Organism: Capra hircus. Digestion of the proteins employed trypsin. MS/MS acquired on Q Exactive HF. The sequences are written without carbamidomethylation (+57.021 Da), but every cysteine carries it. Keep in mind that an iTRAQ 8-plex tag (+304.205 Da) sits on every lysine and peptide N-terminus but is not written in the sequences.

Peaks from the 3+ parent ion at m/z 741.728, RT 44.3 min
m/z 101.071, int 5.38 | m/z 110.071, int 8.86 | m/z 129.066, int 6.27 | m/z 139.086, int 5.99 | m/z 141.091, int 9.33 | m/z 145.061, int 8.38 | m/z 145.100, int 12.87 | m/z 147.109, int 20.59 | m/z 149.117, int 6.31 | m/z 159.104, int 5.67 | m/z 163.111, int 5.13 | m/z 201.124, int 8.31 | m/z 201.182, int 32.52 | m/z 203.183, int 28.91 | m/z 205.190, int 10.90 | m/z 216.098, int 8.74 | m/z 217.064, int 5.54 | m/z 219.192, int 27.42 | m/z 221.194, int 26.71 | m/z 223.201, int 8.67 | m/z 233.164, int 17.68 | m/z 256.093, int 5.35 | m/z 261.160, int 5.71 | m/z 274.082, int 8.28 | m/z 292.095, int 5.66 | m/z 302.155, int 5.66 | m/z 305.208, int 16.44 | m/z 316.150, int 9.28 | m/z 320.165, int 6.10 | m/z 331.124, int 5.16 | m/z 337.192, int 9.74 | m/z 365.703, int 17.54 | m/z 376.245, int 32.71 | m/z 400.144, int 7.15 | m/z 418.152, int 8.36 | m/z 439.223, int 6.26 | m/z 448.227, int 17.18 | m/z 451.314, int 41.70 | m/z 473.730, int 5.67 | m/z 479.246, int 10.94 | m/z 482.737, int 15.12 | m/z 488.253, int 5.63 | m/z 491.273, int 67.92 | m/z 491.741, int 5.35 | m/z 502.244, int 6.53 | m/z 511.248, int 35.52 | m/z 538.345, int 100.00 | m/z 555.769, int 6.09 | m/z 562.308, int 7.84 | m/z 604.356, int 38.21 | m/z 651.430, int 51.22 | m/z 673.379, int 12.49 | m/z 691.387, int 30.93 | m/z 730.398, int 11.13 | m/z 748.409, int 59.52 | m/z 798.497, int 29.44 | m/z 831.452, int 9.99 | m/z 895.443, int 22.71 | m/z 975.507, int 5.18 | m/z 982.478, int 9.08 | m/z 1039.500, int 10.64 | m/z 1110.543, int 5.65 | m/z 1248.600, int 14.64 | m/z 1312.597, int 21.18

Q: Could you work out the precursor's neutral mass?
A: Neutral mass = 3 × (m/z − 1.00728) = 2222.162 Da.

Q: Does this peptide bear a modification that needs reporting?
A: Yes - oxidation on M6.

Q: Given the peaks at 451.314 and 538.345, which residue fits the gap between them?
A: For a gap of 87.031, the match is serine (S), with residue mass 87.032.

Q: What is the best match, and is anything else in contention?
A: ADLSGM[Oxidation]SGASDLFISK
Confidence in the match: 99%

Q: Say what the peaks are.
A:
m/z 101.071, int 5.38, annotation internal-GA-CO | m/z 110.071, int 8.86, annotation unassigned | m/z 129.066, int 6.27, annotation internal-GA | m/z 139.086, int 5.99, annotation unassigned | m/z 141.091, int 9.33, annotation unassigned | m/z 145.061, int 8.38, annotation internal-SG | m/z 145.100, int 12.87, annotation unassigned | m/z 147.109, int 20.59, annotation unassigned | m/z 149.117, int 6.31, annotation unassigned | m/z 159.104, int 5.67, annotation unassigned | m/z 163.111, int 5.13, annotation unassigned | m/z 201.124, int 8.31, annotation internal-LS | m/z 201.182, int 32.52, annotation unassigned | m/z 203.183, int 28.91, annotation unassigned | m/z 205.190, int 10.90, annotation unassigned | m/z 216.098, int 8.74, annotation internal-SGA | m/z 217.064, int 5.54, annotation unassigned | m/z 219.192, int 27.42, annotation unassigned | m/z 221.194, int 26.71, annotation unassigned | m/z 223.201, int 8.67, annotation unassigned | m/z 233.164, int 17.68, annotation unassigned | m/z 256.093, int 5.35, annotation unassigned | m/z 261.160, int 5.71, annotation y2-NH3++ | m/z 274.082, int 8.28, annotation internal-SGM[Oxidation]-H2O | m/z 292.095, int 5.66, annotation internal-SGM[Oxidation] | m/z 302.155, int 5.66, annotation unassigned | m/z 305.208, int 16.44, annotation intact tag | m/z 316.150, int 9.28, annotation internal-DLS | m/z 320.165, int 6.10, annotation unassigned | m/z 331.124, int 5.16, annotation internal-GASD | m/z 337.192, int 9.74, annotation unassigned | m/z 365.703, int 17.54, annotation unassigned | m/z 376.245, int 32.71, annotation b1 | m/z 400.144, int 7.15, annotation unassigned | m/z 418.152, int 8.36, annotation unassigned | m/z 439.223, int 6.26, annotation unassigned | m/z 448.227, int 17.18, annotation unassigned | m/z 451.314, int 41.70, annotation y1 | m/z 473.730, int 5.67, annotation unassigned | m/z 479.246, int 10.94, annotation unassigned | m/z 482.737, int 15.12, annotation unassigned | m/z 488.253, int 5.63, annotation unassigned | m/z 491.273, int 67.92, annotation b2 | m/z 491.741, int 5.35, annotation unassigned | m/z 502.244, int 6.53, annotation unassigned | m/z 511.248, int 35.52, annotation unassigned | m/z 538.345, int 100.00, annotation y2 | m/z 555.769, int 6.09, annotation unassigned | m/z 562.308, int 7.84, annotation unassigned | m/z 604.356, int 38.21, annotation b3 | m/z 651.430, int 51.22, annotation y3 | m/z 673.379, int 12.49, annotation b4-H2O | m/z 691.387, int 30.93, annotation b4 | m/z 730.398, int 11.13, annotation b5-H2O | m/z 748.409, int 59.52, annotation b5 | m/z 798.497, int 29.44, annotation y4 | m/z 831.452, int 9.99, annotation unassigned | m/z 895.443, int 22.71, annotation b6 | m/z 975.507, int 5.18, annotation unassigned | m/z 982.478, int 9.08, annotation b7 | m/z 1039.500, int 10.64, annotation b8 | m/z 1110.543, int 5.65, annotation b9 | m/z 1248.600, int 14.64, annotation unassigned | m/z 1312.597, int 21.18, annotation b11

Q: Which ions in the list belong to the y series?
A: y1, y2, y3 and y4.